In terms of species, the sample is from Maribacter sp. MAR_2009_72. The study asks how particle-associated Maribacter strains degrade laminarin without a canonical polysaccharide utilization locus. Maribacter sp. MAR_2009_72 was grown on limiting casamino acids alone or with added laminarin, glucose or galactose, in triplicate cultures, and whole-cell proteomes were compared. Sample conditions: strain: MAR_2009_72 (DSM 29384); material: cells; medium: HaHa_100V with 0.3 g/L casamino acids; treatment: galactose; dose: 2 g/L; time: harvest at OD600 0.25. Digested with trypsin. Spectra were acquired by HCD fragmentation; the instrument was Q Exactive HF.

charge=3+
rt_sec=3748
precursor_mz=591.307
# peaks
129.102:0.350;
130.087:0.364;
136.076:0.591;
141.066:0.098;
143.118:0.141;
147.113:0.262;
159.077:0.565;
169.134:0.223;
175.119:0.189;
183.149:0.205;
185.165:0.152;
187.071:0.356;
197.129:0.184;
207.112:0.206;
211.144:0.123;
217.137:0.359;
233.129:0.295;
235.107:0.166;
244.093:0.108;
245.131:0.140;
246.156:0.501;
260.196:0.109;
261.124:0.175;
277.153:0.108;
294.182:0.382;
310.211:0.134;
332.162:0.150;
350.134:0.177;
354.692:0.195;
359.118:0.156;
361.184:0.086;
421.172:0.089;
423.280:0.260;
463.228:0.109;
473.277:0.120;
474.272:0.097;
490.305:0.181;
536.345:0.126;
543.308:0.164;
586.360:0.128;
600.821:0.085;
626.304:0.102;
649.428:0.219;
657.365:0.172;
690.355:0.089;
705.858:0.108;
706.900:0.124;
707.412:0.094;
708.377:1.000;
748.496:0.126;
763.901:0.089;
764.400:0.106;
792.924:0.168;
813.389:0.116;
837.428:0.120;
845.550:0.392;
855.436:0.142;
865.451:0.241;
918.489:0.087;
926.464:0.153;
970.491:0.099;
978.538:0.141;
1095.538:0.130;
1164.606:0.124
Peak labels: none
Best hit: not identified